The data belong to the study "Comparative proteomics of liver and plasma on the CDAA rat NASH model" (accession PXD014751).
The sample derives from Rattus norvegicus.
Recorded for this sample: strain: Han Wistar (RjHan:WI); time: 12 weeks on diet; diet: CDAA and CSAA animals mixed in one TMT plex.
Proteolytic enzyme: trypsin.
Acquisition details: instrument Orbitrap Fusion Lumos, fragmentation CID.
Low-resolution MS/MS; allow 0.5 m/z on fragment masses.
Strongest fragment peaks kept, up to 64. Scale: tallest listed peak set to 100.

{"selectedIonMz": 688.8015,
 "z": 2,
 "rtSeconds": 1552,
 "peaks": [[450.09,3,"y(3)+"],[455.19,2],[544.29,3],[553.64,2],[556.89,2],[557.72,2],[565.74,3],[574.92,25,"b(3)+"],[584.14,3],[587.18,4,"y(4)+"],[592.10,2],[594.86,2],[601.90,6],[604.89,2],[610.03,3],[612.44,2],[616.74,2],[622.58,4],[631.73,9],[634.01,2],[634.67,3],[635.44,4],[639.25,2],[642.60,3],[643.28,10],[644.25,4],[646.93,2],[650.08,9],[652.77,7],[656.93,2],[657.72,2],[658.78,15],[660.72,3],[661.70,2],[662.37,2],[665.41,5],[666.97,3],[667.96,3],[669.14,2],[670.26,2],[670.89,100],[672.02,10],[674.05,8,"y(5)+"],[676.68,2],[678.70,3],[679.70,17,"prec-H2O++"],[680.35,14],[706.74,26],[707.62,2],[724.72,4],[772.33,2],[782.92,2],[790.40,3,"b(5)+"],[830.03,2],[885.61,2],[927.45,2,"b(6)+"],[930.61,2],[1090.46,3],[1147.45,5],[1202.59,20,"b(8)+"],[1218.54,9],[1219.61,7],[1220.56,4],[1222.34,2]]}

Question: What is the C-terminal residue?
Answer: R, that is, arginine.

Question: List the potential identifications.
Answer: [TMT6plex]-GC[Carbamidomethyl]QQSHC[Carbamidomethyl]DR
Match confidence: 0.99

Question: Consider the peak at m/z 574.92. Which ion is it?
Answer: m/z 574.92 is b(3)+: the first 3 residues (GCQ), charge 1+.

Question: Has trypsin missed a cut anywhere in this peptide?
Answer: No missed sites.

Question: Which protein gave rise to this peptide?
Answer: Zinc finger CCCH-type antiviral protein 1 (Zc3hav1, Q8K3Y6), residues 598 to 606 (not unique: other genes encoding it, 1).

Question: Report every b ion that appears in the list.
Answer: b3, b5, b6 and b8.